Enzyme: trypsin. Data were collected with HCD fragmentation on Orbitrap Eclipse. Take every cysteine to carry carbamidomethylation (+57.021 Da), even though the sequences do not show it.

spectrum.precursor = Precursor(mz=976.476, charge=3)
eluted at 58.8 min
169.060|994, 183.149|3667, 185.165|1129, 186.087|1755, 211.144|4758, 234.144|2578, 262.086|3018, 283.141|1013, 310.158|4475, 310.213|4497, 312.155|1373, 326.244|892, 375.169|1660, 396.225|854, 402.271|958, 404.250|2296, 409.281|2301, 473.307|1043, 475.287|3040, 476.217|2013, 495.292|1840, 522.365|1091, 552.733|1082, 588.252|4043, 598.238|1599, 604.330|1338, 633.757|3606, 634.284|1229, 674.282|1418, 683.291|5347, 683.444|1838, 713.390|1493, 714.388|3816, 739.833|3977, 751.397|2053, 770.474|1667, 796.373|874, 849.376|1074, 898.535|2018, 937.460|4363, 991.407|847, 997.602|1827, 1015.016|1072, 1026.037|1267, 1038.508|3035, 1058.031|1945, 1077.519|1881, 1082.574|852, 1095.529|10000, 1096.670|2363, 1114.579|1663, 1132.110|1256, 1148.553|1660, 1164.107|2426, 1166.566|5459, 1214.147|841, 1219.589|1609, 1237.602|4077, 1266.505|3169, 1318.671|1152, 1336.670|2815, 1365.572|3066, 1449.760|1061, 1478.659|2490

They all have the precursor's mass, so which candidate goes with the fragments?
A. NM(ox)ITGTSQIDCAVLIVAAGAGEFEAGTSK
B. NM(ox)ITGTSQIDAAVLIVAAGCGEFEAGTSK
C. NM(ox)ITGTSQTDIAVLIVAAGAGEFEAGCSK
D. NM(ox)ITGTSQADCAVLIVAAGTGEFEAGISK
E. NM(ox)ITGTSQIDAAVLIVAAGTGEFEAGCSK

D, peptide NM(ox)ITGTSQADCAVLIVAAGTGEFEAGISK.

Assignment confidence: 99%
Ions assigned: 234.14 y(2), 262.09 b(2), 326.24 internal VLI, 375.17 b(3), 404.25 y(4), 475.29 y(5), 476.22 b(4), 604.33 y(6), 634.28 b(6), 751.40 y(7), 849.38 b(8), 937.46 y(9), 1038.51 y(10), 1077.52 y(11)-18, 1095.53 y(11), 1148.55 y(12)-18, 1166.57 y(12), 1219.59 y(13)-18, 1237.60 y(13), 1266.51 b(12), 1318.67 y(14)-18, 1336.67 y(14), 1365.57 b(13), 1449.76 y(15), 1478.66 b(14)